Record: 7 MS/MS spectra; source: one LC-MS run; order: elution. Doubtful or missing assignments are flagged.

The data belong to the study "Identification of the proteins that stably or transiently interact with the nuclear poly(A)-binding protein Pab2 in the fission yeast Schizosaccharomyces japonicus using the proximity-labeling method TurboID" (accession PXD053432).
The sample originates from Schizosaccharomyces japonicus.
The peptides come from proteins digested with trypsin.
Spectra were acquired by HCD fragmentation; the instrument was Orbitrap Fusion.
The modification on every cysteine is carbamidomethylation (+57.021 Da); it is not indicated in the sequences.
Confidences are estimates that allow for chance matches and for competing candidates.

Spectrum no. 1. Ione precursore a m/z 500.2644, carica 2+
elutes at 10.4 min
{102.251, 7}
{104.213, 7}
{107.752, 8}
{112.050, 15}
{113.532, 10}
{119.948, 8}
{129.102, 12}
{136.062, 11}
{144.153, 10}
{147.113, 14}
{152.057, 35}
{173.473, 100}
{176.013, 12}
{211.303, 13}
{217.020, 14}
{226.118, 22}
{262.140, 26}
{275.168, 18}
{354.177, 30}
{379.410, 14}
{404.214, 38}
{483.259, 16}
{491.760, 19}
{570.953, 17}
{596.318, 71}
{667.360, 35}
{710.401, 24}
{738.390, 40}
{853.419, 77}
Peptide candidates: {"RGPVADAADK": "highly likely, 85%", "something else": "less likely, 15%"}
Theoretical neutral mass: 998.5145 Da
Precursor error: -0.3 ppm
Explained intensity: 49%
Backbone bonds with an ion: 4 of 9
Protein: Aconitate hydratase, mitochondrial (aco2, B6JYG8)
Measured neutral mass: 998.514 Da
Residues the ladder does not order: R1-D6
Interpreted peaks: 129.102 y1-H2O | 147.113 y1 | 262.140 y2 | 404.214 y4 | 491.760 precursor-NH3 2+ | 596.318 b6 | 667.360 b7 | 710.401 a8 | 738.390 b8 | 853.419 b9

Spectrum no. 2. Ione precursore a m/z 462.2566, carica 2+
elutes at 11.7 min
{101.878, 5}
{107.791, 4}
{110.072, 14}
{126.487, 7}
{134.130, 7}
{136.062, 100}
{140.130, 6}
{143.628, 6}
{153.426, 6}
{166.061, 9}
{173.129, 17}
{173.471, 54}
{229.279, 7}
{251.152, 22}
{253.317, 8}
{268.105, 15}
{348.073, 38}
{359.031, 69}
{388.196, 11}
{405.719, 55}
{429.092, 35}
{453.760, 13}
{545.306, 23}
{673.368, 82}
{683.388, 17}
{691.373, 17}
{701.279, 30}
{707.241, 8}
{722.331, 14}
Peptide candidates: {"IHQEQIR": "about even, 45%", "something else": "about even, 55%"}
Measured neutral mass: 922.499 Da
Interpreted peaks: 110.072 immonium H | 251.152 b2 | 405.719 y6 2+ | 545.306 y4 | 673.368 y5

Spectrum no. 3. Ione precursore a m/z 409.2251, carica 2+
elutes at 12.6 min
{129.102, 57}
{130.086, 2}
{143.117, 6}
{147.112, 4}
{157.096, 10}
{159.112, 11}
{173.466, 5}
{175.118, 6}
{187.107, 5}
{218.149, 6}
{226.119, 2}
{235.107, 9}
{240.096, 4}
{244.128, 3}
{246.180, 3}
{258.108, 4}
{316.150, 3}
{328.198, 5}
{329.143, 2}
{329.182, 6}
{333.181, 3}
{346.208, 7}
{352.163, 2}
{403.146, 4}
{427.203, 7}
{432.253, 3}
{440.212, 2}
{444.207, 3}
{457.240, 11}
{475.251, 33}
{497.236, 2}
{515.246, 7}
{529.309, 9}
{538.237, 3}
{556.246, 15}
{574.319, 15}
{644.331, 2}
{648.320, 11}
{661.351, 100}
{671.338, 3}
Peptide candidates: {"GVSVEQAK": "almost certain, 98%"}
Theoretical neutral mass: 816.4341 Da
Precursor error: +1.9 ppm
Explained intensity: 75%
Backbone bonds with an ion: 6 of 7
Measured neutral mass: 816.436 Da
Residues the ladder does not order: G1-V2
Interpreted peaks: 129.102 a2 | 130.086 y1-NH3 | 147.112 y1 | 157.096 b2 | 159.112 internal-VS-CO | 187.107 internal-VS | 218.149 y2 | 226.119 b3-H2O | 240.096 internal-EQ-H2O | 244.128 b3 | 258.108 internal-EQ | 316.150 internal-SVE | 328.198 y3-H2O | 329.143 internal-EQA | 329.182 y3-NH3 | 346.208 y3 | 444.207 internal-SVEQ | 457.240 y4-H2O | 475.251 y4 | 574.319 y5 | 661.351 y6 | 671.338 b7

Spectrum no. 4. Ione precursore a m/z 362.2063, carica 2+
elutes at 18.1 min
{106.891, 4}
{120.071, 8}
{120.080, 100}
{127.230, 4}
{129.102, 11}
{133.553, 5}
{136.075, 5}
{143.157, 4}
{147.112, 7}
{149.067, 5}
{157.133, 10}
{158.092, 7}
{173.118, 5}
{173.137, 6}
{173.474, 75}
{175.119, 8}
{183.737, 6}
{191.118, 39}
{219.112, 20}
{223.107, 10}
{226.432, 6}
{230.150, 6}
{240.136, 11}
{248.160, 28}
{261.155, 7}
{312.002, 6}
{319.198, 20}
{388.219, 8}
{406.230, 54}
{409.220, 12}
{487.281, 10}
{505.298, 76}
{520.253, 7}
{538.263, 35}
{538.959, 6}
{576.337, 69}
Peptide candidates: {"FAVSATK": "almost certain, 98%"}
Theoretical neutral mass: 722.3963 Da
Precursor error: +2.4 ppm
Explained intensity: 62%
Backbone bonds with an ion: 6 of 6
Protein: Superoxide dismutase (sod2, B6K3W1)
Measured neutral mass: 722.398 Da
Residues the ladder does not order: none
Interpreted peaks: 120.080 immonium F | 129.102 y1-H2O | 147.112 y1 | 191.118 a2 | 219.112 b2 | 230.150 y2-H2O | 248.160 y2 | 319.198 y3 | 388.219 y4-H2O | 406.230 y4 | 505.298 y5 | 576.337 y6

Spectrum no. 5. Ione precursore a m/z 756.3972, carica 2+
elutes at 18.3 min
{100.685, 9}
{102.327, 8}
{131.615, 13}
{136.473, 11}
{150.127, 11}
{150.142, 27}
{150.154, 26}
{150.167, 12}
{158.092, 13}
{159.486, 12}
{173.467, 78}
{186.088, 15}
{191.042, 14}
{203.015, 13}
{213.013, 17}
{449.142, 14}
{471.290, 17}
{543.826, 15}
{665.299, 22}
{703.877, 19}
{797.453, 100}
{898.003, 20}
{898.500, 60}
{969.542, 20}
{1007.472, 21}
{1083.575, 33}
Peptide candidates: {"NAATANATPAASPAVGK": "highly likely, 90%"}
Theoretical neutral mass: 1510.7740 Da
Precursor error: +3.9 ppm
Explained intensity: 42%
Backbone bonds with an ion: 6 of 16
Protein: HMG box protein (hmo1, B6JYP7)
Measured neutral mass: 1510.780 Da
Residues the ladder does not order: N1-A2, A3-A5, P9-S12, P13-K17
Interpreted peaks: 158.092 a2 | 186.088 b2 | 471.290 y5 | 797.453 y9 | 898.500 y10 | 969.542 y11 | 1083.575 y12

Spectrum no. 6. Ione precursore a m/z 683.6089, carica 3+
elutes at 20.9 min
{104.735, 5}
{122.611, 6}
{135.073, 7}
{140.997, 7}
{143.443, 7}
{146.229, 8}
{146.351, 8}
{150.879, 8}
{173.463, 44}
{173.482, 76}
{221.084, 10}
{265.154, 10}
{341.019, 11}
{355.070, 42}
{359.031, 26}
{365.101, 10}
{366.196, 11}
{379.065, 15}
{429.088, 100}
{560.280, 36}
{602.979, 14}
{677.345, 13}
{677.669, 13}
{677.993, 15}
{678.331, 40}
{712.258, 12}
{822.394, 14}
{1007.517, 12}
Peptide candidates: no reliable match
Measured neutral mass: 2047.805 Da

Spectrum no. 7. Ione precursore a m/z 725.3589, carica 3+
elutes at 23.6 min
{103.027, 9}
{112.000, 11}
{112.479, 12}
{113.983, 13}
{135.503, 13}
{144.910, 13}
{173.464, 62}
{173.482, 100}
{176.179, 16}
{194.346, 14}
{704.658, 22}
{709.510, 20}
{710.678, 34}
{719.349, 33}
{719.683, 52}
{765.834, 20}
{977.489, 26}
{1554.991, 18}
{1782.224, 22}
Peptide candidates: unidentified
Measured neutral mass: 2173.055 Da